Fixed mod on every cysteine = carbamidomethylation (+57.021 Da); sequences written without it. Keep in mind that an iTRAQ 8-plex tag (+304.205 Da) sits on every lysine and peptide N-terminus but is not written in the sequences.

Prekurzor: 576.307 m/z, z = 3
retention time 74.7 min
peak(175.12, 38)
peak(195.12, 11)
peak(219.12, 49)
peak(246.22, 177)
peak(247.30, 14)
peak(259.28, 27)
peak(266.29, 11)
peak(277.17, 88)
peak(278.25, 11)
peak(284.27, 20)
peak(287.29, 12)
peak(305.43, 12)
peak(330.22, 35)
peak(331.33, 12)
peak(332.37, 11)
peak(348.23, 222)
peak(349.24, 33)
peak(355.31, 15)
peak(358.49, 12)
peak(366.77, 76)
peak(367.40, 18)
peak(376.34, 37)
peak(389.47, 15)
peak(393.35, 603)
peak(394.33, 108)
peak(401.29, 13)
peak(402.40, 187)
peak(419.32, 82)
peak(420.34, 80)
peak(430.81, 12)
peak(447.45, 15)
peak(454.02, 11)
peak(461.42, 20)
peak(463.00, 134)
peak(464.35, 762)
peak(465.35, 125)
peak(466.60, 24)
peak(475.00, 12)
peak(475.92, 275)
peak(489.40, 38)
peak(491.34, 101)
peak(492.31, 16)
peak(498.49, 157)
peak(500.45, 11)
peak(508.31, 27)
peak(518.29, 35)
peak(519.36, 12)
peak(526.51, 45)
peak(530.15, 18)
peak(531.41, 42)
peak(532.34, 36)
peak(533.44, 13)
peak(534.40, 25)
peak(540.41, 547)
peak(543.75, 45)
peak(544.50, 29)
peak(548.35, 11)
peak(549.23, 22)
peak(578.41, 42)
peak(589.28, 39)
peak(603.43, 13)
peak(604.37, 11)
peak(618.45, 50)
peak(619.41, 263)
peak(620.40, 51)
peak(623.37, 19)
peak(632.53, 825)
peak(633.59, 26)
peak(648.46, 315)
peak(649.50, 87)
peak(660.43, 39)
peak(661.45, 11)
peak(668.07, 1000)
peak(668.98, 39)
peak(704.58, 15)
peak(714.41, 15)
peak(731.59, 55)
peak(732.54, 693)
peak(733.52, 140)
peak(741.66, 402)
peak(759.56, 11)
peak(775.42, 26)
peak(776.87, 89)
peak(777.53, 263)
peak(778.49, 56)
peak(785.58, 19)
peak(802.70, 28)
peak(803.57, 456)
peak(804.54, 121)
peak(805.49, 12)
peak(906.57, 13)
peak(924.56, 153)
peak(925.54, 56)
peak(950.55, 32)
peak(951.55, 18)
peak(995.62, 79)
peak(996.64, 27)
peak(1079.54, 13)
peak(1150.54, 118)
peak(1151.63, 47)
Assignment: DAAGIAM(ox)EAIAFAR [0.99]
Modifications: oxidation on M7; Chemical formula: C68[13C]7H123N20[15N]O23S; Monoisotopic mass: 1725.9027 Da; Share of listed intensity explained: 83%; Bonds covered: 11 of 13; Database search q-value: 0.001; Protein match: Signal recognition particle receptor subunit alpha (Srpra, Q3KRC3); Neutral mass: 1725.899 Da
Ion assignments: 668.07 = b11^2; 632.53 = b10^2; 464.35 = y4; 732.54 = b5; 393.35 = y3; 540.41 = b8^2; 803.57 = b6; 741.66 = b12^2; 648.46 = y6; 475.92 = b7^2; 619.41 = b4; 777.53 = y7; 402.40 = b6^2; 246.22 = y2; 498.49 = y9^2; 924.56 = y8; 733.52 = b5 M+1; 463.00 = y8^2; 465.35 = y4 M+1; 804.54 = b6 M+1; 1150.54 = b9; 394.33 = y3 M+1; 491.34 = b2; 776.87 = b13^2; 649.50 = y6 M+1; 995.62 = y9; 925.54 = y8 M+1; 778.49 = y7 M+1; 620.40 = b4 M+1; 1151.63 = b9 M+1; 531.41 = b8-18^2; 175.12 = y1; 376.34 = y3-17; 950.55 = b7; 996.64 = y9 M+1; 534.40 = a3; 951.55 = b7 M+1; 492.31 = b2 M+1

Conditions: Origin (species): Rattus rattus. Sample details: material: INS-1E insulinoma cells; strain: INS-1E. Cleavage enzyme: trypsin. Tandem mass spectra were obtained on LTQ Orbitrap Velos by means of CID fragmentation. The fragment scans are low resolution (about ±0.5 m/z).